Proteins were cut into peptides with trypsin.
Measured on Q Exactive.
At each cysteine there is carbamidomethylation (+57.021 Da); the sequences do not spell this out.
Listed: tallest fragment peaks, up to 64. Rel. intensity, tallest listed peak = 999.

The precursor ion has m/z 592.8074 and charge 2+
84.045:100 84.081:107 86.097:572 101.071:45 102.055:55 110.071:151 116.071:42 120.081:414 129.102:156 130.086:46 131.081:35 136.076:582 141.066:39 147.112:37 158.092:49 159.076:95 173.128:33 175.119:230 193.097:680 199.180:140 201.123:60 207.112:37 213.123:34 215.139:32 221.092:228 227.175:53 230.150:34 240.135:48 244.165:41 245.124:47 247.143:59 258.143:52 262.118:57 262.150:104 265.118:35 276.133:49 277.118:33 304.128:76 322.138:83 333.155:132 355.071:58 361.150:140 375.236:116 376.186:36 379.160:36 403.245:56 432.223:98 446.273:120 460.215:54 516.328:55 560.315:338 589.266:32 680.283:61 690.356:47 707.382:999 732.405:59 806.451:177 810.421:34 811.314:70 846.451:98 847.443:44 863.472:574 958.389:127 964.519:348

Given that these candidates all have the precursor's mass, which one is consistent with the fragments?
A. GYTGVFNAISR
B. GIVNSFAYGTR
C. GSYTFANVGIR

The answer is GYTGVFNAISR, option A. Matched b and y ion counts: 12 for A, 1 for B and 1 for C.

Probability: 99%
Labelled peaks: imm. L/I at 86.097, imm. F at 120.081, internal TG-28 at 131.081, imm. Y at 136.076, internal TG-18 at 141.066, y1-17 at 158.092, internal TG at 159.076, internal IS-28 at 173.128, y1 at 175.119, a2 at 193.097, internal IS at 201.123, b2 at 221.092, internal TGV-18 at 240.135, y2-17 at 245.124, internal VF at 247.143, internal TGV at 258.143, internal FN at 262.118, y2 at 262.150, internal YT at 265.118, b3-18 at 304.128, b3 at 322.138, internal FNA at 333.155, b4-18 at 361.150, y3 at 375.236, b4 at 379.160, internal VFNA at 432.223, y4 at 446.273, b5-18 at 460.215, y5 at 560.315, y6-17 at 690.356, y6 at 707.382, y7 at 806.451, y8-17 at 846.451, y8 at 863.472, y9 at 964.519